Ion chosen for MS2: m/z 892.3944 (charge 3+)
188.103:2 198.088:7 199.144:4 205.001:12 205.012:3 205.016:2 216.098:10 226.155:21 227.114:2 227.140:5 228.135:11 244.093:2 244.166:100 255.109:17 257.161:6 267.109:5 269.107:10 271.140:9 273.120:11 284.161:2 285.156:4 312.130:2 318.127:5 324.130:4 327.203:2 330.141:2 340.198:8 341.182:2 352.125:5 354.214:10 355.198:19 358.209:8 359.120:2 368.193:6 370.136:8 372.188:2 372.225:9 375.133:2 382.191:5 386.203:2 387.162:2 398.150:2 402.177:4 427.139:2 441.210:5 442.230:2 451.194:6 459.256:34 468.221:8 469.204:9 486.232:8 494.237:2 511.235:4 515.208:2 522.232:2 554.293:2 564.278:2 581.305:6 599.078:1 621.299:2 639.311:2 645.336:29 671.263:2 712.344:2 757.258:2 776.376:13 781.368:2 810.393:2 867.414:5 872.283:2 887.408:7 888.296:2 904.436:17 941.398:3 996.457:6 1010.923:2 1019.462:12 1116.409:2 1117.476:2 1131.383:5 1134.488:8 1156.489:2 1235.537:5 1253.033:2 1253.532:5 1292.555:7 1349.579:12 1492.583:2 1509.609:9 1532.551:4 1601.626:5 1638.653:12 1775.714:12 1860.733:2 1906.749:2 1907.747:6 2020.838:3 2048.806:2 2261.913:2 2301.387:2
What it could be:
1. GIGGTGNVLMHEC[+57.0215]GGTDDQMWSQPK: 99%
Modified residues: carbamidomethylation on C13
Calculated mass: 2674.1574 Da
Error: +1.5 ppm
Explained intensity: 74%
Bonds covered: 19 of 24
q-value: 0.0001
Observed mass: 2674.161 Da
Ion assignments: y2 (244.166), y4 (459.256), y5 (645.336), y2-18 (226.155), y3-17 (355.198), y7 (904.436), int TGN-18 (255.109), y6 (776.376), y8 (1019.462), y12 (1349.579), y14 (1638.653), y15 (1775.714), int TGN (273.120), b3 (228.135), y3-18 (354.214), int MH (269.107), int SQ (216.098), y13 (1509.609), int GNV (271.140), y3 (372.225), y9 (1134.488), a5 (358.209), int SQ-18 (198.088), y7-17 (887.408), y11 (1292.555), b5-18 (368.193), a4 (257.161), y23^2 M+1 (1253.532), y2-17 (227.140), int LMH (382.191), int HE (267.109), y10 (1235.537), int MW (318.127), int WSQ (402.177), b4 (285.156), int LMHE (511.235), b19-18^2 (941.398), b5 (386.203), int MHE (398.150), int DQ (244.093), y16 (1906.749), int GTGN (330.141), y23^2 (1253.033), int NVL (327.203), int DQM (375.133), y4-17 (442.230), int DDQ (359.120), y13-17 (1492.583), b8-17 (639.311), int TGNV (372.188), int SQ-28 (188.103), int HEC[+57.0215] (427.139)

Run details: Cleavage enzyme: trypsin. Note that the instrument was Q Exactive.